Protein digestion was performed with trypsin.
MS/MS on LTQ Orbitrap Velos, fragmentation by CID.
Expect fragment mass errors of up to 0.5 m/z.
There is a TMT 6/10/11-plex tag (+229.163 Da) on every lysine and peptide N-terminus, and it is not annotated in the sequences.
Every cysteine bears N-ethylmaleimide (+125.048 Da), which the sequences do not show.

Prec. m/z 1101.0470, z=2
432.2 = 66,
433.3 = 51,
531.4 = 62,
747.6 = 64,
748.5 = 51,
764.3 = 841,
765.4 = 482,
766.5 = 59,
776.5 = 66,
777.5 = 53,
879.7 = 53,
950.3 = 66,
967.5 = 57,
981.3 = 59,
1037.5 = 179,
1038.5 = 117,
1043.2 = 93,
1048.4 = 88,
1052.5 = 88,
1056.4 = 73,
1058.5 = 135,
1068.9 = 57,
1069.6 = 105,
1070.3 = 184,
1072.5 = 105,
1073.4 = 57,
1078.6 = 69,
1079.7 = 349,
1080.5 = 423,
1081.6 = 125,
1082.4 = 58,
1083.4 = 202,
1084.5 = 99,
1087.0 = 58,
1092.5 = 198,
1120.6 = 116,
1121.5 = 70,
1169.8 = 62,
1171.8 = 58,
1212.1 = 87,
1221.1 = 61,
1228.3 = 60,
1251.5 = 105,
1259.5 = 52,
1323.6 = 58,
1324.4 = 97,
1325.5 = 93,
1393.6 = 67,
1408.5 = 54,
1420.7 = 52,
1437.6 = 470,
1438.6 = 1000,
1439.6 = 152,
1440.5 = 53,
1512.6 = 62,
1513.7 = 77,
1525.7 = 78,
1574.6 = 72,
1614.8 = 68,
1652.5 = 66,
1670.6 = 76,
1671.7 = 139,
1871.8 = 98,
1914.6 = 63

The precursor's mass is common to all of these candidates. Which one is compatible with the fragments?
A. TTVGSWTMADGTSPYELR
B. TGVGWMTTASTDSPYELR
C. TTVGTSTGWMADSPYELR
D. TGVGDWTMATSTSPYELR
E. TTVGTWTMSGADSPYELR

Choose C, TTVGTSTGWMADSPYELR. Number of matched b and y ions: 6 for A, 4 for B, 13 for C, 2 for D and 9 for E.

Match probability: 99%
Marked peaks: y6 (764.3) | y8 +AD (950.3) | y11 +GWM (1324.4) | y13 +ST (1512.6) | y15 +GT (1670.6) | b2 +TT (432.2) | b3 +V (531.4) | b6 +GTS (776.5) | b9 +TGW (1120.6) | b10 +M (1251.5) | b12 +AD (1437.6) | y12-NH3 (1408.5) | y6 isotope (765.4) | b9 isotope (1121.5) | y11 isotope (1325.5)